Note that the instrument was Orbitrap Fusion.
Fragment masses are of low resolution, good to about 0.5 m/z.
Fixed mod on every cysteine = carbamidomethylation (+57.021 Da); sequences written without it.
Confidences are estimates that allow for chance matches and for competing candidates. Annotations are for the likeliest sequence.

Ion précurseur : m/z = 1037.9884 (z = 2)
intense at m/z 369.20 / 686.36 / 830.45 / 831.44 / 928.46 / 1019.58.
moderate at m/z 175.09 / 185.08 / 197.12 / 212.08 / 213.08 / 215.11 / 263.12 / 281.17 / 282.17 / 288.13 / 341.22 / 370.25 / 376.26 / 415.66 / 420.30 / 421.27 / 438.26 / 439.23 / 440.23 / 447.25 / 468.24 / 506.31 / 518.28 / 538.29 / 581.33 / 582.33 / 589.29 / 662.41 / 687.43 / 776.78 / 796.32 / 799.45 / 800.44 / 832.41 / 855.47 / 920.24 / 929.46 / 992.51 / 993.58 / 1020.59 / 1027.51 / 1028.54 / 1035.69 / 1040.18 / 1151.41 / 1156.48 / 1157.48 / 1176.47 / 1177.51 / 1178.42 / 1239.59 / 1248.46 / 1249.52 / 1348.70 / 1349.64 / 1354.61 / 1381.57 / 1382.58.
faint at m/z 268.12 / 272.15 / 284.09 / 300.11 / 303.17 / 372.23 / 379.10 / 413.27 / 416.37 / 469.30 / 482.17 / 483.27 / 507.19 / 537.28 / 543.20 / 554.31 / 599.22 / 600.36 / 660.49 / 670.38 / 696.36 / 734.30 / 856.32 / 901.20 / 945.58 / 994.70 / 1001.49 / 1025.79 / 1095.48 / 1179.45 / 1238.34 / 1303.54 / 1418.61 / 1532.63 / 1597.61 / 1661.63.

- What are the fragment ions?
  175.09 (y1 +R) | 376.26 (y3 +NS) | 447.25 (y4 +A) | 518.28 (y5 +A) | 589.29 (y6 +A) | 686.36 (y7 +P) | 799.45 (y8 +L) | 928.46 (y9 +E) | 1027.51 (y10 +V) | 1156.48 (y11 +E) | 1303.54 (y12 +M(ox)) | 1418.61 (y13 +D) | 1532.63 (y14 +N) | 1661.63 (y15 +E) | 215.11 (b2 +IT) | 543.20 (b5 +AQE) | 197.12 (b2-18) | 268.12 (b3-18) | 687.43 (y7 M+1) | 800.44 (y8 M+1) | 929.46 (y9 M+1) | 1028.54 (y10 M+1) | 1157.48 (y11 M+1)

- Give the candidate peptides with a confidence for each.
  ITAQENDM(ox)EVELPAAANSR
Probability correct: 0.99

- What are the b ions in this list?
  b2 and b5.

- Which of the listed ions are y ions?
  y1, y3, y4, y5, y6, y7, y8, y9, y10, y11, y12, y13, y14 and y15.

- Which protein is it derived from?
  Kinesin-like protein KIF2C (KIF2C, Q99661), residues 122 to 140.